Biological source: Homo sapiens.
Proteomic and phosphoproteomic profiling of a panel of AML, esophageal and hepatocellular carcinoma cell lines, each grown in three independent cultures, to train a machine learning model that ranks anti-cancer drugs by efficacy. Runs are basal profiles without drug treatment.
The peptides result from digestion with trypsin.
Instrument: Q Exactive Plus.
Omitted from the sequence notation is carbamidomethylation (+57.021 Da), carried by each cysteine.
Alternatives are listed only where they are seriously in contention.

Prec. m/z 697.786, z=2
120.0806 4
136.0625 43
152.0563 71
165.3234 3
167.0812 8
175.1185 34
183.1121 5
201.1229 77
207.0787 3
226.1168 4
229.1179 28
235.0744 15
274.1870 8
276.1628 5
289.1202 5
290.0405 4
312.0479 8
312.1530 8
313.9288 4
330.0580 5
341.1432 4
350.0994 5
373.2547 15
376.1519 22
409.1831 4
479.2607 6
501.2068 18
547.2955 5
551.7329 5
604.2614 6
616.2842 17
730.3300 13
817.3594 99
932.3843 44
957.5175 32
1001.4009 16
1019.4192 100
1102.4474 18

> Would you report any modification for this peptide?
Yes, this peptide has oxidation on M3 and phosphorylation on Y8.

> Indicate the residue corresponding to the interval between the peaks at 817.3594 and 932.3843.
Spacing 115.0249 -> aspartate (D), residue mass 115.0269.

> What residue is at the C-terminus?
Arginine (R)

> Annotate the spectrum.
175.12 [y1 +R] | 274.19 [y2 +V] | 373.25 [y3 +V] | 616.28 [y4 +Y(ph)] | 730.33 [y5 +N] | 817.36 [y6 +S] | 409.18 [y6²⁺] | 932.38 [y7 +D] | 1019.42 [y8 +S] | 229.12 [b2 +DI] | 376.15 [b3 +M(ox)] | 1001.40 [y8-H2O] | 501.21 [y8-H2O²⁺] | 1102.45 [y9-CH4SO] | 312.15 [b3-CH4SO] | 201.12 [a2] | 207.08 [internal M(ox)S-CO] | 235.07 [internal M(ox)S] | 350.10 [internal M(ox)SD]

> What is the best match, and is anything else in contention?
DIM(ox)SDSNY(ph)VVR
How sure: 99%

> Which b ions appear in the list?
b2 and b3.

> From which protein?
Receptor-type tyrosine-protein kinase FLT3 (FLT3, P36888), residues 835 to 845.

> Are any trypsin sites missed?
Zero missed sites.

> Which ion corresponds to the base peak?
The signal at m/z 1019.4192 is annotated y8: the last 8 residues (SDSNYVVR), charge 1+.